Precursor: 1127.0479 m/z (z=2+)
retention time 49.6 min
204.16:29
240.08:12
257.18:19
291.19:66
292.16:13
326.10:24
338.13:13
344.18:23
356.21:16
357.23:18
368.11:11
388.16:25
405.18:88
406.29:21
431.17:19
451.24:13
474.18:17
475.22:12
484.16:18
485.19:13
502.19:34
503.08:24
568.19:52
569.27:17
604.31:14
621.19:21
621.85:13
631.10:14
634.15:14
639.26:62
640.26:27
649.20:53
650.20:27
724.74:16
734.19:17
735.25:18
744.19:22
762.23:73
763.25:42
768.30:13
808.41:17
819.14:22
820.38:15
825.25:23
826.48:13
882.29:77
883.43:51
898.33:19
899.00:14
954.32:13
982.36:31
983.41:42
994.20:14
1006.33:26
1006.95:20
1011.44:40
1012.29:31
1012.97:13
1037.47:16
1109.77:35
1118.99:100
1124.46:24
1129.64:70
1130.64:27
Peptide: KGASSAFLGYFIEGGEAYNSGK (prob. 99%)
Mods: none
Precursor mass error: +2.8 ppm
Protein match: Dipeptide-binding protein DppE (dppE, P26906)
Residues: 137-158
Species: Bacillus subtilis
Measured neutral mass: 2252.081 Da
Ion assignments: {"y(2)": 204.16, "b(3)-NH3": 240.08, "b(3)": 257.18, "y(3)": 291.19, "b(4)-H2O": 326.10, "b(4)": 344.18, "y(4)-NH3": 388.16, "y(4)": 405.18, "y(4) M+1": 406.29, "b(5)": 431.17, "a(6)": 474.18, "b(6)-H2O": 484.16, "b(6)": 502.19, "y(5)": 568.19, "y(5) M+1": 569.27, "a(7) or y(6)-H2O": 621.19, "y(6)": 639.26, "y(6) M+1": 640.26, "b(7)": 649.20, "b(7) M+1": 650.20, "b(8)": 762.23, "b(8) M+1": 763.25, "y(7)": 768.30, "b(9)": 819.14, "y(8)": 825.25, "y(9)": 882.29, "y(9) M+1": 883.43, "a(10)": 954.32, "b(10)": 982.36, "y(10)": 1011.44, "y(10) M+1": 1012.29, "prec-NH3++": 1118.99, "y(11)": 1124.46, "b(11)": 1129.64, "b(11) M+1": 1130.64}

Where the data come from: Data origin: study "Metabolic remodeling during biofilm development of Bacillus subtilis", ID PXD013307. The biological material was derived from Bacillus subtilis subsp. subtilis NCIB 3610 = ATCC 6051 = DSM 10. Sample conditions: strain: NCIB 3610; material: pellicle biofilm cells; time: 32 h. Enzymatic digestion was performed using trypsin. Precursors were fragmented using HCD. MS2 resolution: low (0.5 m/z tolerance).